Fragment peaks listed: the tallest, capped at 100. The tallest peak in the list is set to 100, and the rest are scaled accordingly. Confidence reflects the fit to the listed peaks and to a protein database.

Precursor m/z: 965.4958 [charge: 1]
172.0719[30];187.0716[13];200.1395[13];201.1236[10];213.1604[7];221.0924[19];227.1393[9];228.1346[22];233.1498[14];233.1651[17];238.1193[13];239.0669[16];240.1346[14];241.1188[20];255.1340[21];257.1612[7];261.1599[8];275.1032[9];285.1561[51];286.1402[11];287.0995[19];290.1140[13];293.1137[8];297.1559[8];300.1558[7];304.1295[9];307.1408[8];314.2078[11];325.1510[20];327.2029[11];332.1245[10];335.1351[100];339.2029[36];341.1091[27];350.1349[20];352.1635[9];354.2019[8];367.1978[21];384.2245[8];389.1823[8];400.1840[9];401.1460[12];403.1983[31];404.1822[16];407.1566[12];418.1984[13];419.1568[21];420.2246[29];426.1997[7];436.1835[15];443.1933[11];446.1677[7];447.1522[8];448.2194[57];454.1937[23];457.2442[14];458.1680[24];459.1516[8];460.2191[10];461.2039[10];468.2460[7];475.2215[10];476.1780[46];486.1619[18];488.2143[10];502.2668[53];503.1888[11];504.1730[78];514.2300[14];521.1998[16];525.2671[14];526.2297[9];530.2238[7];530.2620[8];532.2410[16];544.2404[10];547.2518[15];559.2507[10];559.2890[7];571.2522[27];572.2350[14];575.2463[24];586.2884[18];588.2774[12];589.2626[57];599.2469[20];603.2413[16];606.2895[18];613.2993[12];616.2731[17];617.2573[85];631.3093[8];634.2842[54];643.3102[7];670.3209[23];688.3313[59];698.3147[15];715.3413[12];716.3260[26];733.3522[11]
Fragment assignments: 617.2573 is b6-NH3 | 504.1730 is b5-NH3 | 634.2842 is b6 | 716.3260 is b7-NH3 | 350.1349 is b3 | 606.2895 is a6 | 616.2731 is b6-H2O | 521.1998 is b5 | 233.1498 is y2 | 187.0716 is b2 | 715.3413 is b7-H2O | 407.1566 is b4 | 733.3522 is b7 | 314.2078 is y3-H2O | 503.1888 is b5-H2O
Peptide: GEYGNLVTI
Confidence: very high
Error: +2.0 ppm; Explained intensity: 21%; Species: Homo sapiens; Neutral mass: 964.489 Da; Residues whose order the peaks leave open: G1-E2, T8-I9

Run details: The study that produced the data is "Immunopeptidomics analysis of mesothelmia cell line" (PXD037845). Species sampled: Homo sapiens. Protease: none. Spectra from Orbitrap Fusion.